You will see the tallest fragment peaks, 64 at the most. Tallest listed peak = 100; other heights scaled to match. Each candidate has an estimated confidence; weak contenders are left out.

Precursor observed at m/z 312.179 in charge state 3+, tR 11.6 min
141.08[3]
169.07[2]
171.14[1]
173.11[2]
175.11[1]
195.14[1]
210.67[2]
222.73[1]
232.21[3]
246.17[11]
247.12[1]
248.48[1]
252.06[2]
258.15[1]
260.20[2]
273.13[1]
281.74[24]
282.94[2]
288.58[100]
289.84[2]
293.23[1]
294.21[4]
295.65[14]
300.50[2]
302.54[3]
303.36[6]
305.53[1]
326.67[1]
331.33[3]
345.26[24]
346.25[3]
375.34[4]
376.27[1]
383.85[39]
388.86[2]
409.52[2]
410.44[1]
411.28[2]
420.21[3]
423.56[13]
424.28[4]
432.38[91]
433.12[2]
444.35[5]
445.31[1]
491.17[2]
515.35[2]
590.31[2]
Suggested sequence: APNHAVVAR
Confidence: 99%
Modified residues: none
Molecular formula: C40H67N15O11
Monoisotopic mass: 933.5144 Da
Backbone bonds with an ion: 6 of 8
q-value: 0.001
Neutral mass: 933.515 Da
Order taken from the database: N3-H4, A8-R9
Peaks accounted for: y2 at 246.17 | y3 at 345.26 | y4 at 444.35 | y7^2 at 383.85 | y8^2 at 432.38 | y8^3 at 288.58 | b2 at 169.07 | b4 at 420.21 | b6 at 590.31 | b6^2 at 295.65 | a2 at 141.08 | y4 isotope at 445.31

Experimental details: The digestion used trypsin. Spectra were acquired by CID fragmentation; the instrument was LTQ Orbitrap Velos. Expect fragment mass errors of up to 0.5 m/z.